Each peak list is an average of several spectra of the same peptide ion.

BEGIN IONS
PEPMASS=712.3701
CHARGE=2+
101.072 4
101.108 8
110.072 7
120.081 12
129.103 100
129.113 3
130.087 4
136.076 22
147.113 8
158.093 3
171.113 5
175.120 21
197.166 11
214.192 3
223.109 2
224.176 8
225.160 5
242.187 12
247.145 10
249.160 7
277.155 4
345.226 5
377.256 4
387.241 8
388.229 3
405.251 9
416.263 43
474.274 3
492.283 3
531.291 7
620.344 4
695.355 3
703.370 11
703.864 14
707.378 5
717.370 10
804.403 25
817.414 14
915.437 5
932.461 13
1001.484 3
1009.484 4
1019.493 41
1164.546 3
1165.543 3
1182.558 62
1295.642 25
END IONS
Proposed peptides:
#1 KLYSQSWDAGLR | 0.99
Modifications: none
Formula: C64H98N18O19
Calculated monoisotopic mass: 1422.7256 Da
Cleavages seen: 10 of 11
Protein match: Vitamin B12 transporter BtuB (btuB, P06129)
Organism: Escherichia coli
Order not fixed by the main ion series: G10-L11
Ion assignments: 101.072: immonium Q | 101.108: a1 | 129.113: immonium R | 136.076: immonium Y | 158.093: y1-NH3 | 171.113: internal-GL | 175.120: y1 | 214.192: a2 | 224.176: b2-H2O | 225.160: b2-NH3 | 242.187: b2 | 249.160: internal-LY-CO | 277.155: internal-LY | 345.226: y3 | 377.256: a3 | 387.241: b3-H2O | 405.251: b3 | 416.263: y4 | 474.274: b4-H2O | 492.283: b4 | 531.291: y5 | 620.344: b5 | 703.370: precursor-H2O(2+) | 703.864: precursor-NH3(2+) | 707.378: b6 | 717.370: y6 | 804.403: y7 | 915.437: y8-NH3 | 932.461: y8 | 1001.484: y9-H2O | 1019.493: y9 | 1164.546: y10-H2O | 1165.543: y10-H2O iso1 | 1182.558: y10 | 1295.642: y11

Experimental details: The sample originates from Escherichia coli. Frag. method: HCD.